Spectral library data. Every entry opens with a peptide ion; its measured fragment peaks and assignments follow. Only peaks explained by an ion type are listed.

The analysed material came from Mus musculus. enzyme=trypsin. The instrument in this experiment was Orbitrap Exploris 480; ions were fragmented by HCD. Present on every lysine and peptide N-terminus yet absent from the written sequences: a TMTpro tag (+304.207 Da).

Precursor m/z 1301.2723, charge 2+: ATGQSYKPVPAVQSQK
[305.216:239][intact tag]  [348.258:56][a1]  [376.253:178][b1]  [396.225:35][internal PAVQ]  [451.322:269][y1]  [477.301:104][b2]
[534.323:58][b3]  [562.353:52][y2-NH3]  [579.381:154][y2]  [629.432:60][internal KPV]  [634.386:50][a4]  [662.382:156][b4]
[666.413:405][y3]  [683.407:58][internal SYK]  [721.420:51][b8++]  [731.405:65][b5-H2O]  [749.414:196][b5]  [770.957:78][b9++]
[776.460:40][y4-H2O]  [777.445:75][y4-NH3]  [794.473:253][y4]  [845.533:38][y10++]  [855.000:59][b11++]  [884.484:99][a6]
[893.540:160][y5]  [894.469:72][b6-H2O]  [912.479:207][b6]  [964.578:42][y6]  [968.565:53][b13++]  [1044.603:64][y7-NH3]
[1061.632:999][y7]  [1160.701:42][y8]  [1240.736:54][y9-NH3]  [1257.754:538][y9]  [1292.761:51][precursor-NH3++]  [1316.787:197][a7]
[1326.771:38][b7-H2O]  [1344.783:792][b7]  [1441.836:53][b8]  [1512.910:170][a9]  [1540.905:409][b9]  [1690.061:90][y10]
[1708.996:106][b11]  [1808.064:62][b12]
Certainty: almost certain